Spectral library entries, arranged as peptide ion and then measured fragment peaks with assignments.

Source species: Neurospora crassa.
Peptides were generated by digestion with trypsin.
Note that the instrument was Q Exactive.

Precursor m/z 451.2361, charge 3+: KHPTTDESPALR
101.071|5
102.056|29 "immonium E"
110.072|82 "immonium H"
112.088|13 "immonium R-17"
113.072|5
115.087|13
127.087|22
129.103|87
130.087|16
136.076|41
141.102|12 "PA-28 internal"
143.118|12
147.114|16
155.082|11
157.097|8 "SP-28 internal"
157.134|19 "AL-28 internal"
158.093|15 "y_1-17"
159.076|11
166.061|5
169.098|24 "PA internal"
169.135|5
171.077|9
171.113|24 "PT-28 internal"
175.120|75 "y_1"
181.097|10 "PT-18 internal"
185.056|5
185.092|9 "SP internal"
185.129|12 "AL internal"
197.129|5
199.072|5 "TD-18 internal"
199.108|15 "PT internal"
209.105|5
212.625|14
217.082|10 "TD internal"
226.156|5
228.650|39 "y_4^2"
231.125|64
235.119|11 "HP internal"
244.167|5
245.077|4 "DE internal"
249.135|12 "b_2-17"
253.167|4
266.161|17 "b_2"
271.177|5 "y_2-17"
282.145|9
288.203|11 "y_2"
315.665|9
359.241|48 "y_3"
376.687|5
415.183|19 "PTTD internal"
439.267|11 "y_4-17"
456.295|100 "y_4"
466.242|5
533.267|5
543.327|28 "y_5"
612.310|5 "y_11^2"
617.336|5
630.319|13
669.331|5
672.363|12 "y_6"
680.334|4 "b_6"
693.354|5
754.416|5
809.378|9 "b_7"
Posterior probability: 0.99

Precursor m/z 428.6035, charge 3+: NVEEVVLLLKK
102.056|16 "immonium E"
120.081|25
127.087|27
129.103|100 "y_1-18"
130.087|15 "y_1-17"
136.076|18
141.103|23
147.113|28 "y_1"
159.092|12
165.055|8
169.098|25
171.149|10
175.119|29
182.082|16
183.113|8
184.073|11
185.165|10
186.124|90 "a_2"
187.145|14
197.092|9 "b_2-17"
199.181|23
201.124|24
213.160|14
214.119|22 "b_2"
215.140|14
227.176|24
229.118|13
231.098|16
241.082|13
242.187|34
257.198|9 "y_2-18"
259.093|23
271.178|8
275.208|41 "y_2"
286.141|12
309.109|15
312.157|10
312.229|8 "VVL internal"
326.245|14 "VLL internal"
340.152|17 "VEE-18 internal"
343.162|9 "b_3"
357.268|8 "y_6^2"
358.162|15 "VEE internal"
387.273|12
388.292|35 "y_3"
412.302|9
438.151|11
439.220|13
440.299|8
458.310|65
462.319|11 "y_8-18^2"
472.205|14 "b_4"
501.377|48 "y_4"
537.221|17
543.291|10
559.374|12
566.285|9
571.394|57
587.371|9
614.461|44 "y_5"
636.284|11
646.407|8
713.529|29 "y_6"
812.599|11 "y_7"
Posterior probability: 0.99

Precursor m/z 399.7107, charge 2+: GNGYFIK
101.071|6
104.053|6
110.072|35
112.087|3
120.081|100 "immonium F"
127.051|37
127.087|3
129.103|62 "y_1-18"
130.087|62 "y_1-17"
136.076|49 "immonium Y"
143.118|24
147.113|84 "y_1"
155.045|25 "b_2-17"
157.134|5
158.092|6
171.113|5
172.072|12 "b_2"
173.129|6
175.119|30
183.113|5
184.072|5
187.144|15
193.097|8 "GY-28 internal"
195.089|3
199.181|19
200.140|10
201.123|5
211.144|6
215.139|7
221.091|12 "GY internal"
228.135|3
233.166|30 "FI-28 internal"
242.186|3 "y_2-18"
243.134|7
244.166|9
246.157|3
258.181|12
260.198|33 "y_2"
261.160|4 "FI internal"
283.145|4
286.178|5
290.114|19
300.099|8
313.152|5
323.139|7
329.125|13
347.136|55
347.230|5
368.161|15 "GYF internal"
375.130|5 "b_4-17"
407.267|27 "y_3"
413.701|3
444.283|22
495.292|5
555.315|14
556.335|3
570.322|7
573.324|5
574.309|7
627.354|15 "y_5"
629.373|6
686.407|7
689.332|6
724.357|4
Posterior probability: 0.99

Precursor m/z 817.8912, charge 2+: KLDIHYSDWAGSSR
101.072|25
110.072|55 "immonium H"
112.087|7 "immonium R-17"
129.103|58
141.103|6
143.082|7
158.093|7 "y_1-17"
169.098|13
173.129|93
175.120|44 "y_1"
191.086|16
197.165|6
199.108|7
201.124|49
219.080|16
243.111|6
245.125|6 "y_2-17"
251.151|17 "IH internal"
260.107|13
262.152|21 "y_2"
270.145|22
273.135|6 "HY-28 internal"
288.155|30
301.131|17 "HY internal"
311.208|8
340.190|6 "b_3-17"
347.139|8
357.215|34 "b_3"
366.178|28 "DIH internal"
406.206|8 "y_4"
432.259|41
442.303|38 "a_4"
470.299|14 "b_4"
477.242|14 "y_5"
494.272|7
503.297|7
529.243|7 "DIHY internal"
545.343|6
579.361|20 "a_5"
583.255|19 "y_10^2"
599.290|6
599.784|13
602.365|44
607.359|19 "b_5"
633.301|47
663.323|98 "y_6"
704.336|37
739.425|24
778.351|19 "y_7"
786.464|6
789.429|31
865.379|73 "y_8"
899.449|14
956.475|52
1028.445|100 "y_9"
1087.518|48
1165.502|70 "y_10"
1198.544|8
1215.569|16
1217.570|6
1278.573|20
1393.601|13
1416.616|6
1433.634|13
Posterior probability: 0.90

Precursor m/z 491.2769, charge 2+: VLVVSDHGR
101.071|1
102.056|1
110.072|19 "immonium H"
112.087|4 "immonium R-17"
116.071|1
120.081|6
129.067|1
129.103|13
130.086|3
136.076|9
147.113|4
157.109|2 "y_1-18"
158.093|5 "y_1-17"
171.150|20 "VV-28 internal"
175.120|25 "y_1"
185.104|2
185.165|97 "a_2"
187.108|1 "VS internal"
187.144|2
195.088|4 "HG internal"
199.144|6 "VV internal"
209.104|1
213.160|81 "b_2"
223.108|3
232.141|7 "y_2"
251.103|6
266.125|2
267.207|4
286.132|8 "y_5^2"
291.156|3
309.166|1
312.229|10 "b_3"
322.116|1 "SDH-18 internal"
335.669|8 "y_6^2"
340.126|1 "SDH internal"
352.173|7 "y_3-17"
369.200|100 "y_3"
375.238|1
383.204|3
385.201|4 "y_7^2"
411.202|2
439.197|2 "VSDH internal"
467.201|1 "y_4-17"
484.227|8 "y_4"
553.245|1 "y_5-18"
554.234|4 "y_5-17"
571.260|50 "y_5"
586.325|3
587.334|3
594.248|3
605.265|1
610.294|1
612.312|2
652.320|6 "y_6-18"
653.302|4 "y_6-17"
670.329|59 "y_6"
709.356|3
718.332|2
734.353|3
751.377|3
752.373|6 "y_7-17"
769.397|53 "y_7"
882.487|7 "y_8"
883.472|3
Posterior probability: 0.99

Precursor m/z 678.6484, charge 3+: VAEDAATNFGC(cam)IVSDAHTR
102.056|8 "immonium E"
110.072|14 "immonium H"
120.081|32 "immonium F"
129.103|9
130.087|5
133.043|11 "immonium C(cam)"
136.076|24
143.082|8 "AA internal"
143.118|49 "a_2"
147.113|6
169.098|8
171.113|47 "b_2"
173.092|13 "AT internal"
175.119|23 "y_1"
185.165|5
186.124|29
187.072|7 "DA internal"
199.072|5
199.181|55
201.088|15 "AE internal"
214.119|13
216.099|13 "TN internal"
218.060|5 "GC(cam) internal"
227.176|27
228.135|10
234.125|7 "y_4-17^2"
245.076|8 "ED internal"
246.128|5
258.109|7 "DAA internal"
262.118|5 "NF internal"
274.188|5
276.167|12 "y_2"
283.144|12
298.105|13 "AED-18 internal"
303.179|5
316.115|24 "AED internal"
318.178|62
341.149|8
341.219|37
364.165|7
365.128|7 "FGC(cam) internal"
369.140|6
387.152|5 "AEDA internal"
413.227|11 "y_3"
415.182|5 "b_4"
484.264|50 "y_4"
599.293|12 "y_5"
643.343|100
668.307|5 "y_6-18"
686.323|62 "y_6"
767.373|5
785.392|63 "y_7"
815.392|15
882.498|6
898.477|25 "y_8"
916.439|29
1015.501|10
1058.509|16 "y_9"
1115.532|36 "y_10"
1129.555|20
1130.533|6
1262.607|14 "y_11"
1263.583|6
1376.616|7
Posterior probability: 0.99